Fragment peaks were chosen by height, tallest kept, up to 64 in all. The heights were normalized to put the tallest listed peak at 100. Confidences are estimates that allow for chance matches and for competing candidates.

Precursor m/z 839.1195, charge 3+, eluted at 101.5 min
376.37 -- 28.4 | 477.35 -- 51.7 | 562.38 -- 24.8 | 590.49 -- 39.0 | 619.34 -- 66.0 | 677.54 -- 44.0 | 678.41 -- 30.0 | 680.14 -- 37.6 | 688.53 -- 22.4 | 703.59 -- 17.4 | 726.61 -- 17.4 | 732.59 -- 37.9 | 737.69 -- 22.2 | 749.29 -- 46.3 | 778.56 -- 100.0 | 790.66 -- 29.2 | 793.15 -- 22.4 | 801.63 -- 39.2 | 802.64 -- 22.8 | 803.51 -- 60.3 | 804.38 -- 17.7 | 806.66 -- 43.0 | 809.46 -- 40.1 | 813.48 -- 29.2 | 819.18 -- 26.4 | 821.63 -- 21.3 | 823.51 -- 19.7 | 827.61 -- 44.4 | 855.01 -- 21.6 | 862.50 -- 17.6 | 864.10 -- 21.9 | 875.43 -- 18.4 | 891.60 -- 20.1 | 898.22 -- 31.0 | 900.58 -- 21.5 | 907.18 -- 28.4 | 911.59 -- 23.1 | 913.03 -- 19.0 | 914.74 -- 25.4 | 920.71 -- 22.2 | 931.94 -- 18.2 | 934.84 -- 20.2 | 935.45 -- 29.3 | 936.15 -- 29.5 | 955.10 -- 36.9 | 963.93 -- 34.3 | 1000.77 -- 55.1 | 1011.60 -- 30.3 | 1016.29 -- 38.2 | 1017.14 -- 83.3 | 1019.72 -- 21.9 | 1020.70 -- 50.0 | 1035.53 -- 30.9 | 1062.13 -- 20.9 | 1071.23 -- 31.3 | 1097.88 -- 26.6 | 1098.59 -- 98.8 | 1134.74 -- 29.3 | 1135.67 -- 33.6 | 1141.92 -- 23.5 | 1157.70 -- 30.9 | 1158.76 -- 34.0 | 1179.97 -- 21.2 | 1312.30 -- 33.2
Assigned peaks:
376.37	y1 +K(+229.16)
477.35	y2 +T
590.49	y3 +L
703.59	y4 +L
790.66	y5 +S
1019.72	y7 +DN
1134.74	y8 +D
680.14	y10++ +SH
737.69	y11++ +D
688.53	b5
1157.70	b9
749.29	b12++ +SHD
806.66	b13++ +D
907.18	b15++ +NS
963.93	b16++ +L
801.63	y12++ or b6
914.74	y14++ or b7
Leading candidate: (+229.16)-NGSSILIQDSHDDNSLLTK(+229.16) - 99%
Modifications: a TMT 6/10/11-plex tag on the N-terminus and a TMT 6/10/11-plex tag on K19
Chemical formula: C101[13C]8H181N27[15N]2O38
Monoisotopic mass: 2514.3331 Da
Backbone bonds with an ion: 11 of 18
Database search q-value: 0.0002
Species: Homo sapiens
Residues the ladder does not order: N1-I5, L6-Q8, S10-H11

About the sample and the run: Species sampled: Homo sapiens. Experimental condition: run type: fraction series; strain: Jurkat; material: cells; health: T-cell acute lymphoblastic leukemia cell line; time: 4 hours; tmt channels: vehicle (DMSO) x3, ALV1 1 µM, ALV2 1 µM; fraction: 16. For digestion, trypsin was used. Note that the data were acquired on Orbitrap Fusion Lumos with CID fragmentation. Low-resolution MS/MS; allow 0.5 m/z on fragment masses.